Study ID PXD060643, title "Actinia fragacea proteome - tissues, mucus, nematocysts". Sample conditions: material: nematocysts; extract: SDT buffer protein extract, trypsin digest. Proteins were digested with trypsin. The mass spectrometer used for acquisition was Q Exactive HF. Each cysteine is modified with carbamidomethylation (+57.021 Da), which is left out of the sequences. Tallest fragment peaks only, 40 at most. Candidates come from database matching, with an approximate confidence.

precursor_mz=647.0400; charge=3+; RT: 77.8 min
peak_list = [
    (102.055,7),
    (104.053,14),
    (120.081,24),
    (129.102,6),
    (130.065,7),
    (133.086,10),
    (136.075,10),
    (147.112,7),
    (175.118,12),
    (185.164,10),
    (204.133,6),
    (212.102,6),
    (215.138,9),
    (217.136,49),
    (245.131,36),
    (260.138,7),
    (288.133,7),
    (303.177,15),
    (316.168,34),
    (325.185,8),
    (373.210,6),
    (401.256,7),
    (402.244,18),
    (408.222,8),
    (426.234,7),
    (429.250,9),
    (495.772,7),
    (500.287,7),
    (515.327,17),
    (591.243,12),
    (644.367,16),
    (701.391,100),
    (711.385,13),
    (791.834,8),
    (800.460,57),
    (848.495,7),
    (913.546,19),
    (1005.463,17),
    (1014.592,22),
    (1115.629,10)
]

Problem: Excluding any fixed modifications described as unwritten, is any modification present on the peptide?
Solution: No, there is none to report.

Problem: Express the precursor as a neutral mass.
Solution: 1938.098 Da, calculated as (m/z − 1.00728) × 3.

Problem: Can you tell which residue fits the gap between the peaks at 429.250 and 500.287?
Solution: The gap equals 71.037 and corresponds to alanine (A), which has a residue mass of 71.037.

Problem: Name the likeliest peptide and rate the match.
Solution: MLAIAPNLTTLVGELVGAR
Match confidence: near certain, 99%

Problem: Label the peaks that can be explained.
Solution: {"y7+": 701.39, "y8+": 800.46, "a2+": 217.14, "b2+": 245.13, "b3+": 316.17, "y10+": 1014.59, "y9+": 913.55, "y4+": 402.24, "y5+": 515.33, "y6+": 644.37, "y3+": 303.18, "M immonium": 104.05, "b7+": 711.39, "y1+": 175.12, "y11+": 1115.63, "int(LT)": 215.14, "b4+": 429.25, "int(PNL)": 325.19, "int(PNLT)": 426.23, "b5+": 500.29, "E immonium": 102.06, "a4+": 401.26, "int(PN)": 212.10}

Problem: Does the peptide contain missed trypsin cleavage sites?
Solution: Zero missed sites.

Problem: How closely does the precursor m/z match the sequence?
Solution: Compared with the calculated m/z (647.0397), the error amounts to +0.5 ppm.